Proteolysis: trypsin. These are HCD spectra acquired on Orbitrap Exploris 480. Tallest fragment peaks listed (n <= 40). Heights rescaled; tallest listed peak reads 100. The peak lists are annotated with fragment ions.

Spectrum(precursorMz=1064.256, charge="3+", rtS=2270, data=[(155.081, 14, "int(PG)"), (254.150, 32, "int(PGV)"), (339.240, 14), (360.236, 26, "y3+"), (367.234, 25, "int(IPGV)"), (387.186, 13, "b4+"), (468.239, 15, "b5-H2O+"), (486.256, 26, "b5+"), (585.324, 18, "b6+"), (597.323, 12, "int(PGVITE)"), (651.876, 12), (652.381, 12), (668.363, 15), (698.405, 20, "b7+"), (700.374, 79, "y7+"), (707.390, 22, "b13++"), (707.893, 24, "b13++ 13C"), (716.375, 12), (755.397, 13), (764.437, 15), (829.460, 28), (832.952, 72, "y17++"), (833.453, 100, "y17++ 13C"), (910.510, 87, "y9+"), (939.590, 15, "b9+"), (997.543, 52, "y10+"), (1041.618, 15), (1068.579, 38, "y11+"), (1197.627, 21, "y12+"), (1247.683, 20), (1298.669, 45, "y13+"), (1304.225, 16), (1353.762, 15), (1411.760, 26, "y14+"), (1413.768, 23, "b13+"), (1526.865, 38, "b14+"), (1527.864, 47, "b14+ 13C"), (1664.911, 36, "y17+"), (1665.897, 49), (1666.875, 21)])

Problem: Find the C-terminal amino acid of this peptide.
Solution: Arginine [R].

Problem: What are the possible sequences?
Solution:
1) VGETVVIKITNMQIPGVITEASPIPGADGKR (prob. 0.99)

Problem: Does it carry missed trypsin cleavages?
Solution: Uncut after K8 and K30; total 2.

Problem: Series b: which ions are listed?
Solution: b4, b5, b6, b7, b9, b13 and b14.